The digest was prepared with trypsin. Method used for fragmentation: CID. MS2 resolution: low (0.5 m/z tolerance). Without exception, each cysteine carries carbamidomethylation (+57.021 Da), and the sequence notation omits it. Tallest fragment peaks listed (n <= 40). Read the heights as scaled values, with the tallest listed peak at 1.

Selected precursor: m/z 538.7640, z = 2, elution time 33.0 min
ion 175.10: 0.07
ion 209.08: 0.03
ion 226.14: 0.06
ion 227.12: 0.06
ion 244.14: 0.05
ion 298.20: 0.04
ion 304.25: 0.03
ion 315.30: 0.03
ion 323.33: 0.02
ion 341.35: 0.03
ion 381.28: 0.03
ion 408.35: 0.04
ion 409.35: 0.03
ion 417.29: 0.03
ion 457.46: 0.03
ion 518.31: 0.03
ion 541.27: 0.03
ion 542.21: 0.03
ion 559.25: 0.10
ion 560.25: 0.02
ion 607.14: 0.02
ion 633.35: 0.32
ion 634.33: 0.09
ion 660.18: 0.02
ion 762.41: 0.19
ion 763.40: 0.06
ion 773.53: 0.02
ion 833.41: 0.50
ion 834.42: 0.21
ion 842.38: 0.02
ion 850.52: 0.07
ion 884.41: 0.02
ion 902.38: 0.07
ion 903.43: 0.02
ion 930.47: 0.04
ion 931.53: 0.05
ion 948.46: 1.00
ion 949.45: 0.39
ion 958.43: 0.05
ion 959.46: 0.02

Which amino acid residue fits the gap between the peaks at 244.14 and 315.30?
The gap equals 71.16 and corresponds to alanine (A), which has a residue mass of 71.04.

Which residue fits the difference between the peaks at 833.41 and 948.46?
The separation is 115.05, consistent with aspartate (D) at residue mass 115.03.

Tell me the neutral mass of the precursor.
The neutral mass is 1075.513 Da, from (m/z − 1.00728) × 2.

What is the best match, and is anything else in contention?
KDAEDTLER
Probability correct: 0.99
Close rivals: none close

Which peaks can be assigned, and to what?
175.10 = y1 | 226.14 = b2-H2O | 244.14 = b2 | 298.20 = b3-NH3 | 304.25 = y2 | 315.30 = b3 | 417.29 = y3 | 518.31 = y4 | 541.27 = b5-H2O | 542.21 = b5-NH3 | 559.25 = b5 | 560.25 = b5 isotope | 633.35 = y5 | 634.33 = y5 isotope | 660.18 = b6 | 762.41 = y6 | 763.40 = y6 isotope | 773.53 = b7 | 833.41 = y7 | 834.42 = y7 isotope | 884.41 = b8-H2O | 902.38 = b8 | 903.43 = b8 isotope | 930.47 = y8-H2O | 948.46 = y8 | 949.45 = y8 isotope

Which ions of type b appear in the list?
b2, b3, b5, b6, b7 and b8.

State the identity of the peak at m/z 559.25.
m/z 559.25 is labelled b5, which refers to the first 5 residues (KDAED), charge 1+.